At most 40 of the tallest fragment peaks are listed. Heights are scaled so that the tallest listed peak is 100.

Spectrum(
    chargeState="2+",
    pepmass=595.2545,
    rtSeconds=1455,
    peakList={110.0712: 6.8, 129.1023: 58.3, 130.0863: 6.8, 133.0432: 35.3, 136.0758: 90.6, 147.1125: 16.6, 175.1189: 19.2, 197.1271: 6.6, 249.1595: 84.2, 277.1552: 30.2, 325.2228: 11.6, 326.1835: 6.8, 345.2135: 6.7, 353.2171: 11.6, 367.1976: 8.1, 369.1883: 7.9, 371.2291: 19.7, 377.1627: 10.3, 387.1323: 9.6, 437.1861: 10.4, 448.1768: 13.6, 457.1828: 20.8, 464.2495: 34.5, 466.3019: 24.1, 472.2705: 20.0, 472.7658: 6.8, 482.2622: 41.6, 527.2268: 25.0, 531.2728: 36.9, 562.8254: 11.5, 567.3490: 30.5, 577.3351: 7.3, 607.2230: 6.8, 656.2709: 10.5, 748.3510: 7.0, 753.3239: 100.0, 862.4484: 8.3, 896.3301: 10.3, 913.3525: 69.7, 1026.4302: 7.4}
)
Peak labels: y6 = 753.3239; Y immonium = 136.0758; a2 = 249.1595; y7 = 913.3525; y1-H2O = 129.1023; C(cam) immonium = 133.0432; b2 = 277.1552; y4 = 527.2268; y7++ = 457.1828; y1 = 147.1125; y7-H2O++ = 448.1768; y5 = 656.2709; b3 = 437.1861; y7-NH3 = 896.3301; y6++ = 377.1627; C(cam)PE internal = 387.1323; y3 = 367.1976; y8 = 1026.4302; y1-NH3 = 130.0863
Proposed sequence: YLC(cam)PEC(cam)GYK
Probability: 99%
Runners-up: none
PTMs: carbamidomethylation on C3 and carbamidomethylation on C6
Molecular formula: C52H76N12O16S2
Monoisotopic mass: 1188.4944 Da
Intensity explained: 65%
Measured neutral mass: 1188.494 Da
Stretches of unproven order: G7-Y8

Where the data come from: Sample conditions: run type: standard. The fragments were produced by HCD. Sample: chemically synthesised peptides.